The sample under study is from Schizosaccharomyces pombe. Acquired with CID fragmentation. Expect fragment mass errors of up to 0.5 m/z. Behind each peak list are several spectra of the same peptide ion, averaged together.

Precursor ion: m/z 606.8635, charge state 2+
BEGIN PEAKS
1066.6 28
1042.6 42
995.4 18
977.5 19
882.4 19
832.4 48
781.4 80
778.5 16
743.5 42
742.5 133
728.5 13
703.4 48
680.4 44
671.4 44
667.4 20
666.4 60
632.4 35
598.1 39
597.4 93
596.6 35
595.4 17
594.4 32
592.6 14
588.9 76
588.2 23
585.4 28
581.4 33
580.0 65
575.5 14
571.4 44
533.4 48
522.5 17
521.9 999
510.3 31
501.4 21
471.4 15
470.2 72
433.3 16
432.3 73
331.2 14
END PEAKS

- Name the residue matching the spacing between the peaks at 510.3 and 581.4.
  The peaks are 71.1 apart, matching alanine (A) with residue mass 71.0.

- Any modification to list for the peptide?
  No modifications to list.

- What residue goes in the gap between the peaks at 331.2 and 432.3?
  Measured gap 101.1 versus residue mass 101.0: a match to threonine (T).

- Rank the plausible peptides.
  GLPLEAVTTIAK
Confidence in the match: 99%

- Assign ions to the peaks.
  - 521.9: y10^2
- 597.4: parent-H2O^2
- 781.4: b8
- 432.3: y4
- 533.4: y5
- 703.4: y7
- 832.4: y8
- 680.4: b7
- 1042.6: y10
- 632.4: y6
- 581.4: b6
- 510.3: b5
- 1066.6: b11
- 433.3: y4+i
- 331.2: y3

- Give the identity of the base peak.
  The identity of the m/z 521.9 peak is y10^2: the last 10 residues (PLEAVTTIAK), charge 2+.

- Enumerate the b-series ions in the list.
  b5, b6, b7, b8 and b11.

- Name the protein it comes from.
  Dihydroxyacetone kinase 1 (dak1, O13902), residues 168 to 179.

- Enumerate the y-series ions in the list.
  y3, y4, y5, y6, y7, y8 and y10.